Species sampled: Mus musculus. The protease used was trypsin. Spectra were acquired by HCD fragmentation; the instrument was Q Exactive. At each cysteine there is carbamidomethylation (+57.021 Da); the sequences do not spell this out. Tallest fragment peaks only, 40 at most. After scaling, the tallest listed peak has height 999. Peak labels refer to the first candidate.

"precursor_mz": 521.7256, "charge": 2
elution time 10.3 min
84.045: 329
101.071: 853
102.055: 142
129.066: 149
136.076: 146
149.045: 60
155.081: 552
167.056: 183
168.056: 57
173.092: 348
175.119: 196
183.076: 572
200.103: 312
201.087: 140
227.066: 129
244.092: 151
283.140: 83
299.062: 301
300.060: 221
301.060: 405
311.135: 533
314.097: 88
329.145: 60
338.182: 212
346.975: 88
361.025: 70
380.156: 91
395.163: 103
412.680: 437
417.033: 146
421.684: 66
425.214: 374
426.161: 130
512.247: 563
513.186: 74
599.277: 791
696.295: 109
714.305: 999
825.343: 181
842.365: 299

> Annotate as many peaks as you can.
175.119 = y1; 338.182 = y2; 425.214 = y3; 512.247 = y4; 599.277 = y5; 714.305 = y6; 842.365 = y7; 421.684 = y7^2; 201.087 = b2; 329.145 = b3; 696.295 = y6-18; 825.343 = y7-17; 412.680 = y7-18^2; 183.076 = b2-18; 311.135 = b3-18; 426.161 = b4-18; 102.055 = a1; 173.092 = a2; 200.103 = int. AQ; 244.092 = int. QD; 84.045 = E-18 immonium; 101.071 = Q immonium; 136.076 = Y immonium

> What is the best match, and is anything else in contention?
EAQDSSSYR - high

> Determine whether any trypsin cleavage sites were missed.
No site was missed.

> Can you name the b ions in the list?
b2 and b3.

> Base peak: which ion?
The ion y6 accounts for m/z 714.305: the last 6 residues (DSSSYR), charge 1+.

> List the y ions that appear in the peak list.
y1, y2, y3, y4, y5, y6 and y7.